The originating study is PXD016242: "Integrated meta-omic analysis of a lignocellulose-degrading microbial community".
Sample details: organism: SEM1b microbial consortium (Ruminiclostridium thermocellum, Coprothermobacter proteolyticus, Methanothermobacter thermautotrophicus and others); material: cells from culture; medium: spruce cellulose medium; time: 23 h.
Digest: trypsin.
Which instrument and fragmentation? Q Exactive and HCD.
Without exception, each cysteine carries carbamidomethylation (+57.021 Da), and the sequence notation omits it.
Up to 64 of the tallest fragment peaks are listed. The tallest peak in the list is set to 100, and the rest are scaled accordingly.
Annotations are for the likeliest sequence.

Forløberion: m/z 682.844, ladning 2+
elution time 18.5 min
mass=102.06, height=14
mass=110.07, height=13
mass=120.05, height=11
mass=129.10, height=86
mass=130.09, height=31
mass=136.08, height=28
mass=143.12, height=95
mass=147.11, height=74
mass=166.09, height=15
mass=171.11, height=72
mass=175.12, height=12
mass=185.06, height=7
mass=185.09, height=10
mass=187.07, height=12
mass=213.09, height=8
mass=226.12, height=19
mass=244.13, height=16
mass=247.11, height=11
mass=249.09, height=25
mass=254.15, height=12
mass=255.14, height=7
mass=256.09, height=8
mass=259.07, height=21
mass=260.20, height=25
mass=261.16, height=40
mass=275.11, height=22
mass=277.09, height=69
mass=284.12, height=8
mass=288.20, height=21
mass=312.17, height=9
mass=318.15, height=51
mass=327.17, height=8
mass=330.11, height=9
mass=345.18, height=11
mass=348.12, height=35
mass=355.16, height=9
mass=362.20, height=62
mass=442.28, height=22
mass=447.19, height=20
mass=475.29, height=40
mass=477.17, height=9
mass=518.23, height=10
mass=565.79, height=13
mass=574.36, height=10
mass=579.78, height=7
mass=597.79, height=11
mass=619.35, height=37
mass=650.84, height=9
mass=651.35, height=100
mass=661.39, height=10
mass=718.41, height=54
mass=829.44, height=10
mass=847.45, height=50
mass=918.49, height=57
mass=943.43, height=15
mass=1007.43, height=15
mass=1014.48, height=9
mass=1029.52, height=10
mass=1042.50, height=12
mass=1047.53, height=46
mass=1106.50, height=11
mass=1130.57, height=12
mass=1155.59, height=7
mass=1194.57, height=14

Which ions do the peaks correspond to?
y1 147.11, y2 261.16, y3 362.20, y4 475.29, y5 574.36, y6 661.39, y7 718.41, y8 847.45, y9 918.49, y10 1047.53, y11 1194.57, y11 2+ 597.79, b2 171.11, b3 318.15, b4 447.19, b5 518.23, y1-H2O 129.10, y1-NH3 130.09, y2-NH3 244.13, y3-NH3 345.18, y8-H2O 829.44, y10-H2O 1029.52, y11-CH4SO 1130.57, y11-CH4SO 2+ 565.79, b3-CH4SO 254.15, a2 143.12, parent-CH4SO 2+ 650.84, internal Q(deam)G 187.07, internal VM(ox) 247.11, internal M(ox)E-CO 249.09, internal M(ox)E-H2O 259.07, internal M(ox)E 277.09, internal M(ox)EA-H2O 330.11, internal M(ox)EA 348.12, internal M(ox)EAQ(deam) 477.17, imm E 102.06

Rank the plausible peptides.
AVM(ox)EAQ(deam)GSVLTNK - 99%

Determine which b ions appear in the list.
b2, b3, b4 and b5.

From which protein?
Serine hydroxymethyltransferase (glyA, F4LR98, Tepidanaerobacter acetatoxydans), residues 38 to 50.

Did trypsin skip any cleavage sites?
Missed cleavages: none.

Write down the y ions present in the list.
y1, y2, y3, y4, y5, y6, y7, y8, y9, y10 and y11.